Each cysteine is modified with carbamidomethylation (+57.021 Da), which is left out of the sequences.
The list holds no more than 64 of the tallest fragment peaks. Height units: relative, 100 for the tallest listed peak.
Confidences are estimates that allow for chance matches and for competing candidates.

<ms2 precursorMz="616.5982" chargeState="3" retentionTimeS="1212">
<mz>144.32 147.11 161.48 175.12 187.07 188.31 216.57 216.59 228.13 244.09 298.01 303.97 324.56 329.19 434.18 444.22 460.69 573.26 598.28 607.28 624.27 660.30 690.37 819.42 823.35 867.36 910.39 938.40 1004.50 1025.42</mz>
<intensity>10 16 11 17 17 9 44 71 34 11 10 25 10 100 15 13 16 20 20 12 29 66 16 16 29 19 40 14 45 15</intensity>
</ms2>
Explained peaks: 175.12 y(1) | 187.07 int(GE) | 329.19 y(3) | 434.18 b(10)²⁺ | 444.22 y(4) | 460.69 b(11)-H2O²⁺ | 573.26 y(5) | 624.27 b(7) | 660.30 y(6) | 823.35 y(7) | 867.36 b(10) | 910.39 y(8) | 938.40 b(11) | 1025.42 b(12)
Sequences that fit:
1. HSSPSGAGEGASYSEDPGR (confident)
Modified residues: none
Calculated monoisotopic mass: 1846.7718 Da
Mass error: +0.5 ppm
Intensity explained: 53%
From protein: G protein regulated inducer of neurite outgrowth 1 (GPRIN1, F1N748)
Protein positions: 71-89
Measured neutral mass: 1846.773 Da

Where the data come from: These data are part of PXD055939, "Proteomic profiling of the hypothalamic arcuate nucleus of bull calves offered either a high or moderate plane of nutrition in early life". Sample: Bos taurus. Tissue homogenised with beads, protein extracted and digested with the PreOmics iST kit; peptides in 3% acetonitrile/0.1% formic acid analysed by label-free nanoLC-MS/MS on an M-Class UPLC coupled to a Q Exactive HF-X; MaxQuant/Andromeda search. Experimental condition: material: hypothalamic arcuate nucleus. Protease for the digest: trypsin. Fragmented by HCD.